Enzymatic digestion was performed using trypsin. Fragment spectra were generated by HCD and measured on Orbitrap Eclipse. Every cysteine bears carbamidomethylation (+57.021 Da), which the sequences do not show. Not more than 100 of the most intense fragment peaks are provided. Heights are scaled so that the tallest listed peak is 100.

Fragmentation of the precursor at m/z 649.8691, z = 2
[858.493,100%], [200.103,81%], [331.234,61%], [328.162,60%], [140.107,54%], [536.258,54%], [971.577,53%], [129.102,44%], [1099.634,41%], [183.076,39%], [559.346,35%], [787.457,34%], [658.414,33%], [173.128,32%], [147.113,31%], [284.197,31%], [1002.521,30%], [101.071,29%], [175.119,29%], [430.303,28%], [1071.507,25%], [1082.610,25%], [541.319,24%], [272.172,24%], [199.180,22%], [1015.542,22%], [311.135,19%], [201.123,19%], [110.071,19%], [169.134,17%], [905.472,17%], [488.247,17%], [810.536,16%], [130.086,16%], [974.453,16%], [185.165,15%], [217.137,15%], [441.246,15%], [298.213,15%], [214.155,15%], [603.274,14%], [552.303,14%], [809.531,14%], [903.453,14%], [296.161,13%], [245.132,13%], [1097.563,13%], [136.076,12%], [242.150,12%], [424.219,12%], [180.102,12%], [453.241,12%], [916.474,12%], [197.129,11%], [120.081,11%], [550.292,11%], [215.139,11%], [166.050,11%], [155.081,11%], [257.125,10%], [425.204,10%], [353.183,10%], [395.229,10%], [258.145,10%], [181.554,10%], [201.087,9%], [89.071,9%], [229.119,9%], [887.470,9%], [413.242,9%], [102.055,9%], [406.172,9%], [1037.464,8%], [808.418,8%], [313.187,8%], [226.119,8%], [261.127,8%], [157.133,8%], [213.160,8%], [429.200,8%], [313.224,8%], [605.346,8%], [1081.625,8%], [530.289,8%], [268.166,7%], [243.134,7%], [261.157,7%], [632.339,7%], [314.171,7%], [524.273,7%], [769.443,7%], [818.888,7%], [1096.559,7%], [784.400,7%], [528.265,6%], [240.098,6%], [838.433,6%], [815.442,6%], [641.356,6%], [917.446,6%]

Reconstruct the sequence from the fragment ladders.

The precursor has m/z 649.8691 and charge 2+, which gives a neutral mass of 1297.724 Da.

Take water plus a proton (19.018) as the start and read the y series from the C-terminus:
y1 147.113: +128.095 = K
y? 331.234: +184.121 = possibly A + L/I (order not shown)
y? 430.303: +99.069 = V
y? 559.346: +129.043 = E
y? 658.414: +99.068 = V
y? 787.457: +129.043 = E
y? 858.493: +71.036 = A
y? 971.577: +113.084 = L/I
y? 1099.634: +128.057 = Q
From the last y ion up to MH+: 199.10 = possibly A + Q (order not shown)

The b series is read from the N-terminus and starts from a proton (1.007):
b2 200.103: +199.096 = possibly A + Q (order not shown)
b3 328.162: +128.059 = Q
b4 441.246: +113.084 = L/I

That gives [199.096]QLAEVEV[184.121]K; these steps do not settle the rest. Read L as L or I.

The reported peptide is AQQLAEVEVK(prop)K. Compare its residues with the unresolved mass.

- AQ: calculated 199.096, observed 199.096
- K(prop): calculated 184.121, observed 184.121
Whole peptide: calculated 1297.724 Da, measured 1297.724.

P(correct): 0.90
Fragment matches: 101.071 imm(Q) | 102.055 imm(E) | 129.102 y1-H2O | 130.086 y1-NH3 | 147.113 y1 | 183.076 b2-NH3 | 200.103 b2 | 201.087 int(AE) | 201.123 int(EV-CO) | 214.155 int(QL-CO) | 229.119 int(EV) | 242.150 int(QL) | 257.125 int(QQ) | 284.197 int(VK(prop)) | 296.161 int(LAE-H2O) | 311.135 b3-NH3 | 313.187 int(QLA) | 313.224 y2-H2O | 314.171 int(LAE) | 328.162 b3 | 331.234 y2 | 395.229 int(EVK(prop)-H2O) | 413.242 int(EVK(prop)) | 424.219 b4-NH3 | 429.200 int(AEVE) | 430.303 y3 | 441.246 b4 | 541.319 y9-H2O²⁺ | 559.346 y4 | 605.346 y10-H2O²⁺ | 641.356 prec-NH3²⁺ | 658.414 y5 | 769.443 y6-H2O | 787.457 y6 | 858.493 y7 | 971.577 y8 | 1081.625 y9-H2O | 1082.610 y9-NH3 | 1099.634 y9